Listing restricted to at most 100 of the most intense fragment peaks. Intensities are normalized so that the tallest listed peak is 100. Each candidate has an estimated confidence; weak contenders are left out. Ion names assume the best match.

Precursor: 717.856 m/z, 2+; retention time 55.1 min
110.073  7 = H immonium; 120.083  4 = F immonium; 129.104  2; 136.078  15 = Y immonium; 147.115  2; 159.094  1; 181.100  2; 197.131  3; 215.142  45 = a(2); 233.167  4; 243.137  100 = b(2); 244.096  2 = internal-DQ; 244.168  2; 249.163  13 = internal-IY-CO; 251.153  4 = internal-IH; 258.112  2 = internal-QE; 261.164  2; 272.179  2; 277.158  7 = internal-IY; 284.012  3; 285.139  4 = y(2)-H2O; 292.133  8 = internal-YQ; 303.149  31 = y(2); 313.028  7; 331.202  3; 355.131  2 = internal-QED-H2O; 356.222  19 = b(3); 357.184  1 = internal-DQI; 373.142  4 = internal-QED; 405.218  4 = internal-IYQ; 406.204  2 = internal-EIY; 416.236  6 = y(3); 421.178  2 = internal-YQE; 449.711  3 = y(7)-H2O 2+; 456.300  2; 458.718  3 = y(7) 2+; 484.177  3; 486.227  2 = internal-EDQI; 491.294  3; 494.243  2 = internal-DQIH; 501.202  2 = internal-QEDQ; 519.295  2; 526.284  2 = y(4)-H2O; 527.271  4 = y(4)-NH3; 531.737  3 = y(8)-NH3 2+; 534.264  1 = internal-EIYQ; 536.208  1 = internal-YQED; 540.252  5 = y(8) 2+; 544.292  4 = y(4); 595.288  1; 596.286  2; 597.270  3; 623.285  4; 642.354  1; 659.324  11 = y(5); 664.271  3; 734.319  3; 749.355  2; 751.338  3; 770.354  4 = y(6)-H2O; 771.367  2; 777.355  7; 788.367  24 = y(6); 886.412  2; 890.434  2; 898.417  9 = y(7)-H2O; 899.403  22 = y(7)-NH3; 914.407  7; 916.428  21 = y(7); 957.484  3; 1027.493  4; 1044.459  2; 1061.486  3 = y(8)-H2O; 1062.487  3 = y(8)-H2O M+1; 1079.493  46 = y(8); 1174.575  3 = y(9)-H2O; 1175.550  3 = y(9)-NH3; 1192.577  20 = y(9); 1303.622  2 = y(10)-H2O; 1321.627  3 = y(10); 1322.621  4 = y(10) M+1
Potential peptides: {"LEIYQEDQIHF": "99%"}
Monoisotopic mass: 1433.6827 Da | Source protein: Testis-expressed protein 264 (TEX264, Q9Y6I9)

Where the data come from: organism=Homo sapiens. Fragmentation type: HCD.